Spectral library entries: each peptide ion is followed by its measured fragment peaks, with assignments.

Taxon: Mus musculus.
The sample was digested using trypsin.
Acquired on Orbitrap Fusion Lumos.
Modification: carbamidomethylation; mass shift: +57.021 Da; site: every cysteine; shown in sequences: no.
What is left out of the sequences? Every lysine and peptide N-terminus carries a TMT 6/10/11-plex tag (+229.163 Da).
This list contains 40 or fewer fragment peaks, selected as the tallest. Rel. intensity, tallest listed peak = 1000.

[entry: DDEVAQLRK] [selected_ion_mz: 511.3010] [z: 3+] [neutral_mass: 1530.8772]
# Ion m/z	intensity	ion
140.071	251
168.066	127
185.093	112
203.103	680
207.113	91
230.171	609	cleaved tag
231.098	362
287.151	81
327.131	78
345.198	81	b1
376.277	364	y1
391.210	83
460.225	285	b2
472.319	113	y6(2+)
473.330	1000
515.352	159	y2-NH3
536.839	174	y7(2+)
551.816	89
561.274	102	a3
587.819	403
589.268	564	b3
594.353	139	y8(2+)
595.332	433
628.436	178	y3-NH3
651.873	432
680.377	80
687.385	287
687.885	337
688.337	324	b4
688.889	352
717.334	378
739.469	111
758.433	84
759.374	205	b5
799.453	157
827.533	87	y5-NH3
830.418	535
887.433	114	b6
1215.635	87
1221.656	86
//
Confidence: confident, 99%